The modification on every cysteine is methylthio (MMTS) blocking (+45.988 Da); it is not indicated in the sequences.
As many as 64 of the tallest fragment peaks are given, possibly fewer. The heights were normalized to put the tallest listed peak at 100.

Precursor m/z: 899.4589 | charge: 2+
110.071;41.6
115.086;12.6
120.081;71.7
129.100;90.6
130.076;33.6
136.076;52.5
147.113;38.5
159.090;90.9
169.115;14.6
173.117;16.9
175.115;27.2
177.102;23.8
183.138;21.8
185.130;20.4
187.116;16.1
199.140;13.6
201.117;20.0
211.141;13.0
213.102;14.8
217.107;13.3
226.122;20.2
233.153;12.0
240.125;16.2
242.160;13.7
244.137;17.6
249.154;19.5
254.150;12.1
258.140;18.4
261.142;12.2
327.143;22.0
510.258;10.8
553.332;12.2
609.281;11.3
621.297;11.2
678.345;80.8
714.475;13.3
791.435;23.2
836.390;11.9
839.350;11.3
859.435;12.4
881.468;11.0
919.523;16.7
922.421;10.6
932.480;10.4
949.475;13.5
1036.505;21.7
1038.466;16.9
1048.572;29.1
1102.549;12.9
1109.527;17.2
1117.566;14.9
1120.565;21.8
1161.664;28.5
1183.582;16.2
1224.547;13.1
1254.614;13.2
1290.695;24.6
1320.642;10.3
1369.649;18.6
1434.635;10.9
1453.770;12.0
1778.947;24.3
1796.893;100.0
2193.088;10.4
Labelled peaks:
159.090 → immonium W
678.345 → y6+
120.081 → immonium F
136.076 → immonium Y
147.113 → y1+
1048.572 → y9+
1161.664 → y10+
1290.695 → y11+
791.435 → y7+
327.143 → b3-H2O+
1120.565 → b9+
258.140 → y2-H2O+
919.523 → y8+
1102.549 → b9-H2O+
1453.770 → y12+
510.258 → y4+
Ranking:
#1 GTWYEIEKLPASFEK (99%)
Modifications: none
Chemical formula: C85H124N18O25
Monoisotopic mass: 1796.8985 Da
Mass error: +2.6 ppm
Explained intensity: 37%
Cleavages seen: 9 of 14
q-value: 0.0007
Precursor neutral mass: 1796.903 Da
Cleavage: one end was not made by the enzyme

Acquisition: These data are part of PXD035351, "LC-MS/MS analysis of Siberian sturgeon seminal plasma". Derived from Acipenser baerii. The sample: material: seminal plasma; treatment: LH-RH injection. Protein cleavage by trypsin. These spectra were measured on Orbitrap Exploris 480.